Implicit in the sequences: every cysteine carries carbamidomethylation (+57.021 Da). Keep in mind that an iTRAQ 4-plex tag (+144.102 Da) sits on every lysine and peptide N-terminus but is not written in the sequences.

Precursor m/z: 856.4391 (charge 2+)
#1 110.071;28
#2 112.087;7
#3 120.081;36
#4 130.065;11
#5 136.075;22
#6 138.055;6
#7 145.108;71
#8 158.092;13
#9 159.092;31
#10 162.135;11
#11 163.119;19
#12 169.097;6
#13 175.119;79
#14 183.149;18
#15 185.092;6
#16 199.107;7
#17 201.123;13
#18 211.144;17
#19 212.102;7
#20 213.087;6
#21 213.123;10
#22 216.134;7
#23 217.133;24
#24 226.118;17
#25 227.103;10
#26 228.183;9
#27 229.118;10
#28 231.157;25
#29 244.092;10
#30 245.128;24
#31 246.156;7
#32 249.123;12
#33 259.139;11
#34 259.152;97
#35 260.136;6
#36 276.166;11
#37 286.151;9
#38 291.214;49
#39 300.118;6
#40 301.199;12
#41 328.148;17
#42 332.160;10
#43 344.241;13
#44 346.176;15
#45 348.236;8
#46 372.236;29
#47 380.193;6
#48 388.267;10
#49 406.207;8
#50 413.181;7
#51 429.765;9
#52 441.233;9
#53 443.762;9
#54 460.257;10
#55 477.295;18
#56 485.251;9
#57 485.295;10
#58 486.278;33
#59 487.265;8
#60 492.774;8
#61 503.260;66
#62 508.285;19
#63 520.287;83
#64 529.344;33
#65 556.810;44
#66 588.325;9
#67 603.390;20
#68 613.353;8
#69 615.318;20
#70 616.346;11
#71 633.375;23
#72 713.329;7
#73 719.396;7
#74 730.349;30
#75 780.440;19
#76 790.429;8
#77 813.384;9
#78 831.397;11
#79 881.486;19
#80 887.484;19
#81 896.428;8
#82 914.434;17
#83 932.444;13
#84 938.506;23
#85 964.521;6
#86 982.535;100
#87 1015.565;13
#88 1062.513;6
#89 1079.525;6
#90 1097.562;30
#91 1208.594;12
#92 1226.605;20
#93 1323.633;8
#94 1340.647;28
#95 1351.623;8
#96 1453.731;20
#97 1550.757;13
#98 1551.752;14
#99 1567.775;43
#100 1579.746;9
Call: NLNEDTTFLPFTR
Match confidence: 0.99
Modifications: only the fixed ones
Monoisotopic mass: 1710.8699 Da
Precursor mass error: -3.6 ppm
Share of listed intensity explained: 58%
Protein: Thimet oligopeptidase (Thop1, Q8C1A5)
Position in protein: 181-193
Protein's organism: Mus musculus
Observed mass: 1710.864 Da
Peak annotations: imm R-NH3 112.087; imm F 120.081; tag ion 145.108; y1-NH3 158.092; y1 175.119; internal-LP-CO 183.149; internal-LP 211.144; internal-PF-CO 217.133; a1 231.157; internal-NE 244.092; internal-PF 245.128; internal-TF 249.123; y2-NH3 259.139; b1 259.152; y2 276.166; a2 344.241; internal-PFT 346.176; b2 372.236; y3-NH3 406.207; b3 486.278; y4-NH3 503.260; y4 520.287; b4 615.318; y5-NH3 616.346; y5 633.375; b5 730.349; y6 780.440; b6-H2O 813.384; b6 831.397; y7 881.486; b7-H2O 914.434; b7 932.444; y8-H2O 964.521; y8 982.535; y9 1097.562; y10-H2O 1208.594; y10 1226.605; y11 1340.647; y12 1453.731

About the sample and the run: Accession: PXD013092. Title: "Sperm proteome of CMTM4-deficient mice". The specimen is from Mus musculus. Sample details: material: sperm; itraq mix: Cmtm4 knockout and wild type. The digesting enzyme was trypsin. Instrument used: Q Exactive.